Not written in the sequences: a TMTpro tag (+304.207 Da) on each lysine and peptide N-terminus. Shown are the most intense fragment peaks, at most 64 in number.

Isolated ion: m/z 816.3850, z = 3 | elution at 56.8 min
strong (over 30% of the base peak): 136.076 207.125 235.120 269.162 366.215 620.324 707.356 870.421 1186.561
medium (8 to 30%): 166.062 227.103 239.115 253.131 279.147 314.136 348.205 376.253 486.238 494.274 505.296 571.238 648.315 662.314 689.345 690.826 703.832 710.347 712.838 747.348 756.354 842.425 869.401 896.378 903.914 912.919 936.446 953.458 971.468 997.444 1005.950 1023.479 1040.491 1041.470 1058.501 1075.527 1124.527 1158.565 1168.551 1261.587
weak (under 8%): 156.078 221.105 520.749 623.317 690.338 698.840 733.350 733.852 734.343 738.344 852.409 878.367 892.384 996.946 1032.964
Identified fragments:
269.162  y2+
366.215  y3+
494.274  y5+
623.317  y6+
710.347  y7+
936.446  y9+
1023.479  y10+
1124.527  y11+
1261.587  y12+
376.253  b1+
505.296  b2+
620.324  b3+
707.356  b4+
870.421  b5+
971.468  b6+
1058.501  b7+
1186.561  b8+
662.314  b9++
712.838  b10++
756.354  b11++
869.401  b13++
912.919  b14++
1005.950  b16++
1041.470  b17++
348.205  y3-H2O+
689.345  b4-H2O+
852.409  b5-H2O+
953.458  b6-H2O+
1040.491  b7-H2O+
1168.551  b8-H2O+
703.832  b10-H2O++
747.348  b11-H2O++
903.914  b14-H2O++
996.946  b16-H2O++
997.444  b16-NH3++
1032.964  b17-NH3++
842.425  a5+
1158.565  a8+
207.125  internal-PH-CO
221.105  internal-HT-H2O
227.103  internal-PE
235.120  internal-PH
239.115  internal-HT
314.136  internal-SPE
571.238  internal-PESEGA
136.076  Y immonium
Likeliest peptide: AEDSYTSQHTSPESEGAPHL (near certain, 99%)
Theoretical neutral mass: 2446.1209 Da
Share of listed intensity explained: 86%
Cleavages seen: 17 of 19
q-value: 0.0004
From protein: Epidermal growth factor receptor kinase substrate 8-like protein 2 (Eps8l2, Q99K30)
Position in protein: 710-729
Organism: Mus musculus
Residues whose order the peaks leave open: P12-E13, H19-L20

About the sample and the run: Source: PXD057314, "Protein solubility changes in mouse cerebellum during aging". The sample is from Mus musculus. The study examines how protein solubility in mouse cerebellum changes with age, profiling soluble and insoluble (insolubilome) tissue fractions. Samples were pooled in one 18-plex TMT set, and each run is one basic pH reverse phase fraction of that pooled mix. Protein cleavage by trypsin. The fragmentation method was HCD, and the measurements were made on Orbitrap Exploris 480.